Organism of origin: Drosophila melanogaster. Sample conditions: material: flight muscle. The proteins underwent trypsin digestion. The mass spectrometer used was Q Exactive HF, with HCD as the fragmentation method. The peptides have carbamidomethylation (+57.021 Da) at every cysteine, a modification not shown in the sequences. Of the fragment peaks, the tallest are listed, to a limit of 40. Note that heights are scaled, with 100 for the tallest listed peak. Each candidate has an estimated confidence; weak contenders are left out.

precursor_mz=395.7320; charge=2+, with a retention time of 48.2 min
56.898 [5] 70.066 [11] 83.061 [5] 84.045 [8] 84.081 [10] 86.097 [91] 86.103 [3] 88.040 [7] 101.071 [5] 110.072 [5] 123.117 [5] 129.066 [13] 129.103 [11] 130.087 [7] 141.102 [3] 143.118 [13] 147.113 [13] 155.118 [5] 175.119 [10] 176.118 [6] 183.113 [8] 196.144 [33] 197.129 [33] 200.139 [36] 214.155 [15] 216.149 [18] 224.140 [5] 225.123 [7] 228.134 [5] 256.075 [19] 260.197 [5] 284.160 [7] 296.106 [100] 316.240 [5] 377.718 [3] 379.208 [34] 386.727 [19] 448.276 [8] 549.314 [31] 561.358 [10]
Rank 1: QIGLGFR (prob. 90%)
Modified residues: none | Molecular formula: C36H59N11O9 | Calculated monoisotopic mass: 789.4497 Da | Intensity explained: 36% | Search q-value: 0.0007 | Precursor neutral mass: 789.449 Da
Peak assignments: 84.045 is imm. Q-NH3; 86.097 is imm. L/I; 101.071 is a1; 175.119 is y1; 214.155 is a2; 224.140 is b2-H2O; 225.123 is b2-NH3; 228.134 is int GLG; 379.208 is y3; 386.727 is p-H2O(2+); 549.314 is y5